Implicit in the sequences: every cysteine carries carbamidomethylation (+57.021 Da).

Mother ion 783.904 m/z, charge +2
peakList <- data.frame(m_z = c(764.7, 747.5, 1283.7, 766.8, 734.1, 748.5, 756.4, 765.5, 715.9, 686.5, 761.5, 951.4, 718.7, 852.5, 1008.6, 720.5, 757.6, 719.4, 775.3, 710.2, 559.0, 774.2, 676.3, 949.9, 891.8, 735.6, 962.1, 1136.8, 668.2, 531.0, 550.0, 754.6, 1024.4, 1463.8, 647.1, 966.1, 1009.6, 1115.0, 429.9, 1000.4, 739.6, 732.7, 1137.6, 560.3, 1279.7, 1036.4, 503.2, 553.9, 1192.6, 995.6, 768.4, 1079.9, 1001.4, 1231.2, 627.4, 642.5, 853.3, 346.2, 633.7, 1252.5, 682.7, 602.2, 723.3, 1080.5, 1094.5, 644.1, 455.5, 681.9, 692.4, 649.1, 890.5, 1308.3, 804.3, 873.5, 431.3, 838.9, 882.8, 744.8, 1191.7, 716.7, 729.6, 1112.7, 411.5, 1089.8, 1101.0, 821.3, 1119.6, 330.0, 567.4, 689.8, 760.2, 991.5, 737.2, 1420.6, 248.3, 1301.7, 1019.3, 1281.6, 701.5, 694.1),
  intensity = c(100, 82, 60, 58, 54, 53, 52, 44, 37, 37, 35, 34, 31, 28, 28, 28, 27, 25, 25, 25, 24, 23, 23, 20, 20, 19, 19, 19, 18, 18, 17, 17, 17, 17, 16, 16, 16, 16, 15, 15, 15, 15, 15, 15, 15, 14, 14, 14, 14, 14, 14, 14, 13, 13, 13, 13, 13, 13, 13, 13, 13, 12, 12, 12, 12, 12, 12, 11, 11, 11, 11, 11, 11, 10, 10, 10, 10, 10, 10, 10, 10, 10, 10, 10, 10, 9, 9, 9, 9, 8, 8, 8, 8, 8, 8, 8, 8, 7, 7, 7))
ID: IAVFGAGVDTSATETK (secure)
Modified residues: none
Elemental formula: C68H111N17O25
Theoretical neutral mass: 1565.7937 Da
Explained intensity: 18%
Cleavages seen: 9 of 15
Neutral mass: 1565.793 Da
Ion assignments: y13 (1283.7) | y9 (951.4) | y8 (852.5) | y10 (1008.6) | y7-H2O (719.4) | precursor-H2O^2+ (775.3) | y12 (1136.8) | y10 isotope (1009.6) | y12 isotope (1137.6) | y13^2+ (642.5) | y8 isotope (853.3) | b4 (431.3) | b12 (1089.8) | y12-NH3 (1119.6) | y10-NH3 (991.5) | y7 (737.2) | b15 (1420.6) | y2 (248.3) | b14-H2O (1301.7)

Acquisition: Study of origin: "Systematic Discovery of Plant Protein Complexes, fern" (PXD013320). The sample material stems from Ceratopteris richardii. Experimental condition: run type: fraction series; material: frond extract; extract: native extract, size exclusion chromatography. The digesting enzyme was trypsin. The peptides were measured on Orbitrap Fusion. Fragment m/z values are accurate only to about 0.5.